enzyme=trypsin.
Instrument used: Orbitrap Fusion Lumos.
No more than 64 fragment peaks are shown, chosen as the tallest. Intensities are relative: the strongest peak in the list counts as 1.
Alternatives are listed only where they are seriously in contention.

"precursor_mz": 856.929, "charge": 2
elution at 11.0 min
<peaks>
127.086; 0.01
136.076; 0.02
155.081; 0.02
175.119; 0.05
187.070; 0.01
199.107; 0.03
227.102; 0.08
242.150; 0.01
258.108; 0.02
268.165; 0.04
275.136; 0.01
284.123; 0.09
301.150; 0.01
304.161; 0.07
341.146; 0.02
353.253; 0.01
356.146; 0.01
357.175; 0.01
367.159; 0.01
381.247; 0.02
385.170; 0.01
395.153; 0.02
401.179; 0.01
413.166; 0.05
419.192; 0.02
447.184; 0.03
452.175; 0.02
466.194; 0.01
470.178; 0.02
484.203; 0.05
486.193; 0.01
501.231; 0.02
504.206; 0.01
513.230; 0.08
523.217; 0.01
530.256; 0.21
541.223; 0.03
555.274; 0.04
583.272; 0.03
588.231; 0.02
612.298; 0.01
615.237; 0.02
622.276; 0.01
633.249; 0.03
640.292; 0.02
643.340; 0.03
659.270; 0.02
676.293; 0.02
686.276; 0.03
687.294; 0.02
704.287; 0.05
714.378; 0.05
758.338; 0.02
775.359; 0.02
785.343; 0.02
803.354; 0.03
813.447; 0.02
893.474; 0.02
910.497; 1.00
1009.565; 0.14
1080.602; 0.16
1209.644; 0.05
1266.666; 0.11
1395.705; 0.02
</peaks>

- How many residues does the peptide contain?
  16 residues.

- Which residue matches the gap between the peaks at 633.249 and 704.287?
  Gap 71.038: alanine (A), residue mass 71.037.

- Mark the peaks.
  127.09 (internal-GP-CO), 136.08 (imm(Y)), 155.08 (internal-GP), 175.12 (y1), 187.07 (internal-EG), 199.11 (internal-PE-CO), 227.10 (internal-PE), 258.11 (internal-GEA), 268.17 (internal-AVP), 284.12 (internal-GPE), 304.16 (y2), 341.15 (internal-GPEG), 356.15 (internal-PEE), 357.18 (internal-GEAV), 381.25 (internal-PVAI), 413.17 (internal-PEGE), 419.19 (a4), 447.18 (b4), 484.20 (internal-PEGEA), 486.19 (b5-H2O), 504.21 (b5), 513.23 (y4-NH3), 530.26 (y4), 583.27 (internal-PEGEAV), 615.24 (b6-H2O), 633.25 (b6), 643.34 (y5), 676.29 (a7), 686.28 (b7-H2O), 704.29 (b7), 714.38 (y6), 775.36 (a8), 785.34 (b8-H2O), 803.35 (b8), 813.45 (y7), 893.47 (y8-NH3), 910.50 (y8), 1009.57 (y9), 1080.60 (y10), 1209.64 (y11), 1266.67 (y12), 1395.71 (y13)

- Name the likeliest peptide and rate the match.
  YGPEGEAVPVAIPEER
Conf.: confident